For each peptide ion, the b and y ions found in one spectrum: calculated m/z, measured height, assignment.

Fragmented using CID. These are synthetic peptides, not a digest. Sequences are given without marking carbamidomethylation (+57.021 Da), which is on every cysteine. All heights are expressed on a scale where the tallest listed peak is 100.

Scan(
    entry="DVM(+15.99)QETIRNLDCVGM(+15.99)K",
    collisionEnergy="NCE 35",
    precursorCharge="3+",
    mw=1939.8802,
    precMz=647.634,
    masses=[215.103,294.148,351.170,362.138,363.151,419.694,450.238,476.715,490.197,495.240,552.261,554.766,608.803,610.269,611.308,619.239,661.831,666.317,720.287,725.296,726.353,746.332,790.382,795.866,824.377,833.371,838.380,863.900,897.895,913.434,952.423,989.472,1103.515],
    heights=[4.0,2.0,4.0,5.0,1.0,2.0,3.0,2.0,4.0,8.0,17.0,25.0,39.0,14.0,30.0,26.0,21.0,5.0,8.0,33.0,28.0,11.0,47.0,2.0,5.0,7.0,6.0,100.0,7.0,2.0,7.0,2.0,2.0],
    ann=["b2","y2","y3","b3","y6^2+","y7^2+","y4","y8^2+","b4","b8^2+","b9^2+","y9^2+","b10^2+","y5","y10^2+","b5","y11^2+","b11^2+","b6","y6","y12^2+","b12^2+","y13^2+","b13^2+","b14^2+","b7","y7","y14^2+","b15^2+","y15^2+","y8","b8","b9"]
)

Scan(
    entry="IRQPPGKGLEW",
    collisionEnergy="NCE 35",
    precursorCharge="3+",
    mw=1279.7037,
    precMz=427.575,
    masses=[205.097,316.674,398.251,474.293,538.814],
    heights=[13.0,1.0,2.0,3.0,100.0],
    ann=["y1","y5^2+","b3","b9^2+","b10^2+"]
)

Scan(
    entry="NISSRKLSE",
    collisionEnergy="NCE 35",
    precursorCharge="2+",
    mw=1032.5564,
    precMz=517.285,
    masses=[148.060,228.134,235.092,315.166,348.177,400.243,403.722,443.759,460.264,476.271,558.299,632.373,686.394,719.405,799.478,806.437,886.510,919.521],
    heights=[2.2,17.8,14.4,4.4,2.2,18.9,36.7,25.6,23.3,5.6,3.3,2.2,13.3,11.1,20.0,100.0,3.3,1.1],
    ann=["y1","b2","y2","b3","y3","b7^2+","y7^2+","b8^2+","y8^2+","y4","b5","y5","b6","y6","b7","y7","b8","y8"]
)

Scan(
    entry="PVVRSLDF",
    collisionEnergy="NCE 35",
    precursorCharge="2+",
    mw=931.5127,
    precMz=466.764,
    masses=[166.086,197.128,270.169,281.113,296.197,319.169,326.711,384.224,394.197,418.237,452.298,539.330,637.330,652.414,736.399,767.441,835.467],
    heights=[23.0,21.0,1.0,16.0,3.0,1.0,8.0,100.0,6.0,5.0,11.0,3.0,14.0,31.0,99.0,47.0,14.0],
    ann=["y1","b2","b5^2+","y2","b3","y5^2+","b6^2+","b7^2+","y3","y7^2+","b4","b5","y5","b6","y6","b7","y7"]
)

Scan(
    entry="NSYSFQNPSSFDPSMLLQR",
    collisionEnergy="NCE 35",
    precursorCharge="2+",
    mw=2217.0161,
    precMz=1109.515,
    masses=[365.146,416.262,452.178,529.346,599.246,660.386,727.305,747.418,810.396,841.348,844.471,883.930,927.446,938.400,959.498,1008.978,1025.432,1052.494,1193.598,1259.533,1280.630,1374.560,1377.683,1491.726,1558.645,1619.785,1689.685,1766.853,1802.769,1853.885,1915.853],
    heights=[2.0,7.0,2.0,10.0,1.0,5.0,8.0,3.0,2.0,21.0,100.0,3.0,13.0,2.0,47.0,9.0,5.0,5.0,14.0,9.0,6.0,34.0,90.0,31.0,2.0,7.0,4.0,4.0,5.0,2.0,4.0],
    ann=["b3","y3","b4","y4","b5","y5","b6","y6","y14^2+","b7","y7","y15^2+","y16^2+","b8","y8","y17^2+","b9","y18^2+","y10","b11","y11","b12","y12","y13","b14","y14","b15","y15","b16","y16","b17"]
)

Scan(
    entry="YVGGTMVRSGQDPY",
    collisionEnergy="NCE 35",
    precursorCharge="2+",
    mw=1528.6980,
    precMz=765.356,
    masses=[263.139,279.134,320.160,377.182,394.161,461.225,478.230,522.219,568.779,577.269,579.241,605.780,609.270,626.293,634.290,666.273,674.819,683.825,708.339,822.374,864.440,921.442,951.472,1008.493,1052.483,1136.552,1153.531,1210.552,1251.579,1267.574],
    heights=[5.0,48.0,2.0,1.0,18.0,1.0,4.0,2.0,3.0,2.0,4.0,1.0,9.0,10.0,43.0,25.0,22.0,10.0,15.0,52.0,32.0,31.0,9.0,8.0,24.0,34.0,8.0,5.0,100.0,47.0],
    ann=["b2","y2","b3","b4","y3","y8^2+","b5","y4","b11^2+","y10^2+","y5","y11^2+","b6","b12^2+","y12^2+","y6","b13^2+","y13^2+","b7","y7","b8","y8","b9","b10","y9","b11","y10","y11","b12","y12"]
)

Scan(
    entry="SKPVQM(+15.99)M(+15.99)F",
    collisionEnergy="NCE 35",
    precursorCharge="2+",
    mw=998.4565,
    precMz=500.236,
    masses=[166.086,216.134,313.187,412.255,417.696,460.157,540.314,588.216,687.349,784.337,834.385],
    heights=[2.0,35.0,3.0,5.0,8.0,10.0,5.0,8.0,3.0,100.0,4.0],
    ann=["y1","b2","b3","b4","b7^2+","y3","b5","y4","b6","y6","b7"]
)

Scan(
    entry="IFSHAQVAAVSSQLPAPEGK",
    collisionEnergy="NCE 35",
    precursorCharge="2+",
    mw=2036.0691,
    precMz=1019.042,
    masses=[333.177,348.192,430.230,485.251,501.267,512.782,556.288,592.320,598.320,677.372,684.346,711.404,720.386,741.402,768.912,776.920,783.415,804.431,839.462,845.450,854.452,888.966,917.478,925.489,926.494,945.989,962.500,1013.526,1024.557,1111.589,1112.595,1183.632,1198.621,1254.669,1326.680,1353.737,1439.764,1481.796,1536.817,1552.833,1607.854,1833.949,1890.971],
    heights=[1.0,1.0,43.0,4.0,3.0,2.0,15.0,1.0,96.0,3.0,18.0,26.0,3.0,5.0,3.0,4.0,50.0,3.0,8.0,18.0,42.0,15.0,9.0,43.0,34.0,9.0,9.0,1.0,16.0,15.0,39.0,53.0,5.0,79.0,22.0,36.0,100.0,28.0,2.0,22.0,40.0,5.0,1.0],
    ann=["y3","b3","y4","b4","y5","b10^2+","b5","y12^2+","y6","y14^2+","b6","y7","b14^2+","y15^2+","b15^2+","y16^2+","b7","b16^2+","y8","y17^2+","b8","y18^2+","b18^2+","b9","y9","b19^2+","y19^2+","y10","b10","b11","y11","y12","b12","y13","b13","y14","b14","y15","b15","y16","b16","b18","b19"]
)

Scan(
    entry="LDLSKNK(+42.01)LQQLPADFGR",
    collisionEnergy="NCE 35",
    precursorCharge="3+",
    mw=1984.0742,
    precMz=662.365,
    masses=[229.118,232.140,331.666,342.202,379.209,388.208,421.243,429.234,452.238,477.785,494.236,516.267,541.814,557.329,565.273,572.809,605.843,671.372,710.912,714.883,746.430,775.410,778.931,803.944,822.447,841.478,877.478,878.989,903.468,905.989,936.502,954.562,1031.527,1082.620,1210.679,1323.763],
    heights=[4.0,2.0,26.0,5.0,100.0,4.0,2.0,4.0,4.0,8.0,12.0,10.0,13.0,6.0,7.0,4.0,84.0,2.0,1.0,5.0,2.0,21.0,7.0,6.0,28.0,10.0,2.0,31.0,20.0,2.0,9.0,15.0,6.0,8.0,3.0,8.0],
    ann=["b2","y2","y6^2+","b3","y3","y7^2+","b7^2+","b4","y8^2+","b8^2+","y4","y9^2+","b9^2+","b5","y5","y10^2+","b10^2+","b6","b12^2+","y12^2+","b13^2+","y7","y13^2+","b14^2+","y14^2+","b7","b15^2+","y15^2+","y8","b16^2+","y16^2+","b8","y9","b9","b10","b11"]
)

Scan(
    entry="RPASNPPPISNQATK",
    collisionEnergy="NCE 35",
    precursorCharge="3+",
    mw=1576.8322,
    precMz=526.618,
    masses=[248.160,254.161,263.640,312.167,319.198,324.669,325.198,360.693,409.219,412.230,429.738,447.256,465.761,478.264,509.277,561.299,566.299,583.812,623.326,630.328,648.331,665.847,716.371,720.379,761.415,858.468,955.521],
    heights=[6.0,3.0,2.0,49.0,2.0,2.0,1.0,63.0,12.0,6.0,27.0,2.0,22.0,93.0,50.0,6.0,1.0,3.0,12.0,4.0,23.0,5.0,8.0,2.0,8.0,100.0,26.0],
    ann=["y2","b2","b5^2+","b6^2+","y3","y6^2+","b3","b7^2+","b8^2+","b4","y8^2+","y4","b9^2+","y9^2+","b10^2+","y5","b11^2+","y11^2+","b6","b12^2+","y6","b13^2+","b14^2+","b7","y7","y8","y9"]
)

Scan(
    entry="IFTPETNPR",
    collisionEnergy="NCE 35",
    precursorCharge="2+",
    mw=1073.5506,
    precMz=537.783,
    masses=[175.119,244.135,261.160,272.172,357.182,362.207,386.215,407.706,481.241,487.262,588.303,616.305,713.358,814.405,900.446],
    heights=[2.4,2.4,24.4,4.9,14.6,43.9,2.4,56.1,4.9,7.3,4.9,7.3,100.0,63.4,2.4],
    ann=["y1","y4^2+","b2","y2","y6^2+","b3","y3","y7^2+","y8^2+","y4","b5","y5","y6","y7","b8"]
)

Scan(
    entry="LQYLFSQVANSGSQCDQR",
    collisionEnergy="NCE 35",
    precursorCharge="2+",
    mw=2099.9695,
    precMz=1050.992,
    masses=[303.178,405.213,418.204,518.297,561.733,578.235,665.366,706.294,752.398,792.347,793.326,848.889,850.347,880.456,930.421,937.379,979.525,994.450,1122.459,1164.605,1221.528,1251.637,1308.658,1349.586,1395.690,1436.618,1523.749,1583.687,1683.780,1696.771,1798.807,1859.834,1926.865],
    heights=[7.0,7.0,2.0,4.0,2.0,22.0,9.0,16.0,5.0,2.0,20.0,4.0,51.0,16.0,16.0,62.0,47.0,1.0,100.0,17.0,44.0,27.0,5.0,12.0,5.0,40.0,10.0,26.0,6.0,7.0,10.0,3.0,5.0],
    ann=["y2","b3","y3","b4","y10^2+","y4","b5","y5","b6","y14^2+","y6","y15^2+","y7","b7","y16^2+","y8","b8","y17^2+","y10","b10","y11","b11","b12","y12","b13","y13","b14","y14","b15","y15","b16","y16","b17"]
)

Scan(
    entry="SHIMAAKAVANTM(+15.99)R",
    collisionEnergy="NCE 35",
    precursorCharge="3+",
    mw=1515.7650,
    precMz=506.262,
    masses=[225.098,322.154,338.182,370.200,389.697,405.718,423.202,453.745,455.252,469.223,489.263,490.771,524.782,537.245,540.260,590.302,608.282,611.297,646.844,707.350,739.392,778.388,810.429],
    heights=[26.0,1.0,17.0,2.0,2.0,9.0,3.0,3.0,10.0,4.0,14.0,6.0,8.0,8.0,4.0,46.0,19.0,9.0,100.0,8.0,4.0,8.0,1.0],
    ann=["b2","y2","b3","b7^2+","y7^2+","b8^2+","y3","y8^2+","b9^2+","b4","y9^2+","b10^2+","y10^2+","y4","b5","y11^2+","y5","b6","y12^2+","y6","b7","y7","b8"]
)

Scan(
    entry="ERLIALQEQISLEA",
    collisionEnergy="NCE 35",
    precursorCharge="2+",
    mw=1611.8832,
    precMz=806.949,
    masses=[286.151,332.182,399.235,419.214,512.319,532.298,541.304,583.356,597.846,641.362,660.356,696.440,697.904,742.428,762.425,789.399,824.499,917.457,953.541,1030.542,1081.600,1101.579,1194.684,1214.663,1281.716,1327.747,1394.800],
    heights=[2.0,3.0,3.0,9.0,16.0,7.0,3.0,14.0,4.0,30.0,9.0,25.0,35.0,5.0,100.0,29.0,18.0,14.0,10.0,7.0,14.0,8.0,43.0,1.0,14.0,2.0,16.0],
    ann=["b2","y3","b3","y4","b4","y5","b9^2+","b5","b10^2+","b11^2+","y6","b6","b12^2+","y13^2+","b13^2+","y7","b7","y8","b8","y9","b9","y10","b10","y11","b11","y12","b12"]
)